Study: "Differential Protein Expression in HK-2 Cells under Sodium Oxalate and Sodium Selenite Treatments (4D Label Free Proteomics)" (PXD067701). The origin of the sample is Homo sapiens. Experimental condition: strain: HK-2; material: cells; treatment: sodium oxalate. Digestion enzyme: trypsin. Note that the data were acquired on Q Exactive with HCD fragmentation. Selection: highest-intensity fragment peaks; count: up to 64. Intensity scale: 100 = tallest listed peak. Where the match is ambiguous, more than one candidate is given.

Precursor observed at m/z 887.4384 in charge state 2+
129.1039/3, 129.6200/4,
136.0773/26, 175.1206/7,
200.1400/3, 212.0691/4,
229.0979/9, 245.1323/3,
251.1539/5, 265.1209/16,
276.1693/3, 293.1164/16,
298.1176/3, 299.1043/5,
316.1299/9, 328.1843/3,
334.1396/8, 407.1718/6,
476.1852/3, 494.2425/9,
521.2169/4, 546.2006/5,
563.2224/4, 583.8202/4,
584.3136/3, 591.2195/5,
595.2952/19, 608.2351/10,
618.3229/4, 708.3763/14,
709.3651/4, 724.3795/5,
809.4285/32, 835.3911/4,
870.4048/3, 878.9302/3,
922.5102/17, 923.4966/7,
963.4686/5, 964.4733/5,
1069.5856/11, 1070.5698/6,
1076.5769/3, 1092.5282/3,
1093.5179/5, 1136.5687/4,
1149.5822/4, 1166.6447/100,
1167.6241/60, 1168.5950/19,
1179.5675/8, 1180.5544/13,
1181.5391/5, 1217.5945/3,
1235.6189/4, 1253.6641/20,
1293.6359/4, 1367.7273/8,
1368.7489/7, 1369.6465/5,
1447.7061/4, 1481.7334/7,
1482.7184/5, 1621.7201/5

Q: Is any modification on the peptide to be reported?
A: No reportable modification.

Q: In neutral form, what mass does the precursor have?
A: Subtract 1.00728 from the m/z and multiply the result by 2: 1772.862 Da.

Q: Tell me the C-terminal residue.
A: Arginine (R)

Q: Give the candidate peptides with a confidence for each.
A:
  YENNSPFLTITSMTR (very high, 99%)

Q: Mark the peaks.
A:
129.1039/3 unknown, 129.6200/4 unknown,
136.0773/26 Y immonium, 175.1206/7 y1,
200.1400/3 unknown, 212.0691/4 unknown,
229.0979/9 unknown, 245.1323/3 int(PF),
251.1539/5 unknown, 265.1209/16 a2,
276.1693/3 y2, 293.1164/16 b2,
298.1176/3 int(NNS-H2O), 299.1043/5 unknown,
316.1299/9 int(NNS), 328.1843/3 unknown,
334.1396/8 unknown, 407.1718/6 unknown,
476.1852/3 unknown, 494.2425/9 y4,
521.2169/4 unknown, 546.2006/5 unknown,
563.2224/4 unknown, 583.8202/4 y10++,
584.3136/3 unknown, 591.2195/5 unknown,
595.2952/19 y5, 608.2351/10 b5,
618.3229/4 unknown, 708.3763/14 y6,
709.3651/4 unknown, 724.3795/5 unknown,
809.4285/32 y7, 835.3911/4 unknown,
870.4048/3 unknown, 878.9302/3 precursor-NH3++,
922.5102/17 y8, 923.4966/7 unknown,
963.4686/5 unknown, 964.4733/5 unknown,
1069.5856/11 y9, 1070.5698/6 unknown,
1076.5769/3 unknown, 1092.5282/3 unknown,
1093.5179/5 unknown, 1136.5687/4 unknown,
1149.5822/4 unknown, 1166.6447/100 y10,
1167.6241/60 unknown, 1168.5950/19 unknown,
1179.5675/8 b10, 1180.5544/13 unknown,
1181.5391/5 unknown, 1217.5945/3 unknown,
1235.6189/4 unknown, 1253.6641/20 y11,
1293.6359/4 unknown, 1367.7273/8 unknown,
1368.7489/7 unknown, 1369.6465/5 unknown,
1447.7061/4 unknown, 1481.7334/7 unknown,
1482.7184/5 unknown, 1621.7201/5 unknown

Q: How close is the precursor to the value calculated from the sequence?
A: Theory gives m/z 887.4274; the error is then +12.3 ppm.

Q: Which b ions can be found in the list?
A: b2, b5 and b10.